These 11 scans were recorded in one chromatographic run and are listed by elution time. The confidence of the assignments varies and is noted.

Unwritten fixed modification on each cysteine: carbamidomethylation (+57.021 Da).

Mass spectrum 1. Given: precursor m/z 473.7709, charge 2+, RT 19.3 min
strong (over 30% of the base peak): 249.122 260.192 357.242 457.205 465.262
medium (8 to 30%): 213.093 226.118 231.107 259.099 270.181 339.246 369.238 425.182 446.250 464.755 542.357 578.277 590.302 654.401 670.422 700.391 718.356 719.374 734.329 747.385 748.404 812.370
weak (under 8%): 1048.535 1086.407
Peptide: EFQGKPLK (prob. 60%)
Peak labels:
| m/z | ion |
|---|---|
| 249.12 | a2 |
| 260.19 | y2 |
| 465.26 | prec-NH3 2+ |
| 542.36 | y5 |
| 590.30 | b5 |
| 670.42 | y6 |

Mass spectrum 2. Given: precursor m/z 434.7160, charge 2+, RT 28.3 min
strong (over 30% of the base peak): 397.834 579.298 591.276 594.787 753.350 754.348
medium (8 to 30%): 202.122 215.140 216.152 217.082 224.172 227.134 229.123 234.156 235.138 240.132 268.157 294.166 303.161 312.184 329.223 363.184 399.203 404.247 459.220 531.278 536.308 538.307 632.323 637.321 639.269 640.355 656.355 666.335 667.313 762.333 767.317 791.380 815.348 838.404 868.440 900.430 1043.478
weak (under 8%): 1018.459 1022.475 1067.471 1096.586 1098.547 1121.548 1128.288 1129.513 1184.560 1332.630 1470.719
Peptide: no peptide assigned

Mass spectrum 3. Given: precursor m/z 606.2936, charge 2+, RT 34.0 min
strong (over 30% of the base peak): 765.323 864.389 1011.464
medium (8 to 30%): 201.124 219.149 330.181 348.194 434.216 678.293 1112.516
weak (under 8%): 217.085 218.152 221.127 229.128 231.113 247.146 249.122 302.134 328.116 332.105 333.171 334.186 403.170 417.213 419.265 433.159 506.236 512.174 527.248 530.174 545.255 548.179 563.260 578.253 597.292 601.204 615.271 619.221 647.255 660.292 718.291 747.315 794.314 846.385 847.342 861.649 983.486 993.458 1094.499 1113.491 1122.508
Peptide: no reliable match

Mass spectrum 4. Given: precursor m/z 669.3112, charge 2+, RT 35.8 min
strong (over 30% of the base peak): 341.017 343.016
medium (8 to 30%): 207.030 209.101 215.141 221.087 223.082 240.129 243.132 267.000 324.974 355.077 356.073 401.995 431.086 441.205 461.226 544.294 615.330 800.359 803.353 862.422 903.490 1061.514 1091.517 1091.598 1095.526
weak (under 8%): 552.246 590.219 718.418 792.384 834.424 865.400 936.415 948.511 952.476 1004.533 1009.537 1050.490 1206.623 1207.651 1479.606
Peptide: unidentified

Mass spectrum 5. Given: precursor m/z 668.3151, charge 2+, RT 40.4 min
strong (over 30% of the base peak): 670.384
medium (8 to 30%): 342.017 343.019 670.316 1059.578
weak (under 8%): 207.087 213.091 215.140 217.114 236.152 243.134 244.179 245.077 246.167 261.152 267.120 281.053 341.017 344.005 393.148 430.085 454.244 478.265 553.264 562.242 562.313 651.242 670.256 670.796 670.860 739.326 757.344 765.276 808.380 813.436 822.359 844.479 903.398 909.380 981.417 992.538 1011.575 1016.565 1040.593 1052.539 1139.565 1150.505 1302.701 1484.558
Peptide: unassigned

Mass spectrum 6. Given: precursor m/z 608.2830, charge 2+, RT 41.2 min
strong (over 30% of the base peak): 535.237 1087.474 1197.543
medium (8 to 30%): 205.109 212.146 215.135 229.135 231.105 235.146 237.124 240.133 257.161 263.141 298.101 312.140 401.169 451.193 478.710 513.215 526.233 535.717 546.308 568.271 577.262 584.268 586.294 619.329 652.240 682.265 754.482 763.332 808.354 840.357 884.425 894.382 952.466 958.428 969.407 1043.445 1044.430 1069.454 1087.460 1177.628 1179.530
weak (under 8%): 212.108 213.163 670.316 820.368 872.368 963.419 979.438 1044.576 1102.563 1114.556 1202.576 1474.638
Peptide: unknown

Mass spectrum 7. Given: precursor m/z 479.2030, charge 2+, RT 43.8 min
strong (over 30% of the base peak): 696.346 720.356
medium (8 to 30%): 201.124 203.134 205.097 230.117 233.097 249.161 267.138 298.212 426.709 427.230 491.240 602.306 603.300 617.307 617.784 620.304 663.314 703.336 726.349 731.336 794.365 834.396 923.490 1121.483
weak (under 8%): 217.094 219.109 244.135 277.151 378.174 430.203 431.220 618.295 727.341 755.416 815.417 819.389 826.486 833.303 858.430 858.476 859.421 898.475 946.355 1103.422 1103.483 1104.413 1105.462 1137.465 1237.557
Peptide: unknown

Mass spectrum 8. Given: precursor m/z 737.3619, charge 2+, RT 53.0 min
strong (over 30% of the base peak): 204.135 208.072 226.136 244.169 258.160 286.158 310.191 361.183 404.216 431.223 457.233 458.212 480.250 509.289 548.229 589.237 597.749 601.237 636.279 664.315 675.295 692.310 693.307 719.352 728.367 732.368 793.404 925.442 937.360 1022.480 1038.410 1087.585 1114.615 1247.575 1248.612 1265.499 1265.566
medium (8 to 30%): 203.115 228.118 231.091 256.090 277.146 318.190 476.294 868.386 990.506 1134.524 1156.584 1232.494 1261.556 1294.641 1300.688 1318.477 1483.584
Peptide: no confident match

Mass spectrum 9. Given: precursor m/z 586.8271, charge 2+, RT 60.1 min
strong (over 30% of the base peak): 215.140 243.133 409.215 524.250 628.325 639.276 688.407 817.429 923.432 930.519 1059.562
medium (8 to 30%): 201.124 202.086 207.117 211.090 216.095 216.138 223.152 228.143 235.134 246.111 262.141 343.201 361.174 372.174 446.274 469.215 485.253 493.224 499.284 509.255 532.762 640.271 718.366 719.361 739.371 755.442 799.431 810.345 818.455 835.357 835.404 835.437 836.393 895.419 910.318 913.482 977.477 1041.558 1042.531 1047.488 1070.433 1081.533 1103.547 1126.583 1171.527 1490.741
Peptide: LEIEEISALR (prob. 80%)
Peak labels:
| m/z | ion |
|---|---|
| 215.14 | a2 |
| 243.13 | b2 |
| 372.17 | internal-EIE |
| 409.22 | y7 2+ |
| 446.27 | y4 |
| 485.25 | b4 |
| 688.41 | y6 |
| 799.43 | y7-H2O |
| 817.43 | y7 |
| 913.48 | y8-NH3 |
| 930.52 | y8 |
| 1041.56 | y9-H2O |
| 1042.53 | y9-NH3 |
| 1059.56 | y9 |

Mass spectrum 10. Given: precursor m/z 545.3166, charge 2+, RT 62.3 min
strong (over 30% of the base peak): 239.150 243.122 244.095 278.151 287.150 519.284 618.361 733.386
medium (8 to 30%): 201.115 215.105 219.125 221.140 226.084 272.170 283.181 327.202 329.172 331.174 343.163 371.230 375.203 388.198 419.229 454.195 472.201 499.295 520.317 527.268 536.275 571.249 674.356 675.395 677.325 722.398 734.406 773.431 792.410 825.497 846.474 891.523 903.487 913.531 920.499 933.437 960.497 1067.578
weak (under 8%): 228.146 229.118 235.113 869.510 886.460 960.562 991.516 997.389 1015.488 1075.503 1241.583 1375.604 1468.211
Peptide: no reliable match

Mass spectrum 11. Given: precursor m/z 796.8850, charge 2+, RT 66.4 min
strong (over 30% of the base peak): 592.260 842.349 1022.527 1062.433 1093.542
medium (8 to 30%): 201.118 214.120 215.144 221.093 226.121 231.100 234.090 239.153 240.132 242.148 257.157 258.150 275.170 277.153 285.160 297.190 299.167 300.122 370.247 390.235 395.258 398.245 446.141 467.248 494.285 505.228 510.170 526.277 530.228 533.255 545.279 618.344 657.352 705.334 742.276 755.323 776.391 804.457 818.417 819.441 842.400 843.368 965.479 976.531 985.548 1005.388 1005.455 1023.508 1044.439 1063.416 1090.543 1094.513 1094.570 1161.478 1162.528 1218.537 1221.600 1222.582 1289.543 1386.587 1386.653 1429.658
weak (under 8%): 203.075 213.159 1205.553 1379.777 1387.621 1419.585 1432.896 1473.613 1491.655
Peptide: EELQAGFITAGWDR (prob. 75%)
Peak labels:
| m/z | ion |
|---|---|
| 231.10 | a2 |
| 533.26 | y4 |
| 705.33 | y6 |
| 818.42 | y7 |
| 965.48 | y8 |
| 1093.54 | y10 |
| 1221.60 | y11 |

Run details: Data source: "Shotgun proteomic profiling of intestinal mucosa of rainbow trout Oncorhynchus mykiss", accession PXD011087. The sample was obtained from Oncorhynchus mykiss. Recorded for this sample: material: posterior intestinal mucosa; treatment: Yersinia ruckeri biotype 2 (A7959-11) bath exposure; time: 3 days post exposure; extract: FASP tryptic digest. The digestion used trypsin. MS instrument: TripleTOF 5600.